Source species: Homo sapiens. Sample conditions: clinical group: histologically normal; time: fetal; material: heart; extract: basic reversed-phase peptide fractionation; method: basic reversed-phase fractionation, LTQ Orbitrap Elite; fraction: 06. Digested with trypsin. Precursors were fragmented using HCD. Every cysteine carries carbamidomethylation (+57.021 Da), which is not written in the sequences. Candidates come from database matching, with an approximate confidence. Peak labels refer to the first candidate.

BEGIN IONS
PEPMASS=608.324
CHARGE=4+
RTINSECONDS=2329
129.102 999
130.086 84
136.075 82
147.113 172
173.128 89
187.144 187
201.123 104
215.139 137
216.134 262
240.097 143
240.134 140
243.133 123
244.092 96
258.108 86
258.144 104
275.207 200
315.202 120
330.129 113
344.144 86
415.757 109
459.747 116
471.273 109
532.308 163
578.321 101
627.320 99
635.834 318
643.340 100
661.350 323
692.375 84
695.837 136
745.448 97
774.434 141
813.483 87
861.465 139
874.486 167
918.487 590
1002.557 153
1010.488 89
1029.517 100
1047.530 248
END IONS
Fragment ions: y1 +K 147.113, y2 +K 275.207, y4 +QE 532.308, y5 +E 661.350, y6 +L 774.434, y7 +S 861.465, y8 +G 918.487, y8^2 459.747, y9 +E 1047.530, y12^2 +DDL 695.837, b2 +SK 216.134, b3 +V 315.202, b7 813.483, b8^2 +Q 471.273, b10^2 +VD 578.321, b11^2 +D 635.834, b12^2 +L 692.375, y1-H2O 129.102, y1-NH3 130.086, y4-NH3^2 258.144, y5-H2O 643.340, y9-H2O 1029.517, b11-NH3^2 627.320, int(SL-CO) 173.128, int(SL) 201.123, int(LE-CO) 215.139, int(EQ-H2O) 240.097, int(LE) 243.133, int(EQ) 258.108, int(VDD) 330.129, int(DDL) 344.144
Top candidate: SKVKLEQQVDDLEGSLEQEKK
Conf.: 0.99
Not ruled out: -
PTMs: none
Matched intensity: 83%
Backbone bonds with an ion: 15 of 20
Measured neutral mass: 2429.267 Da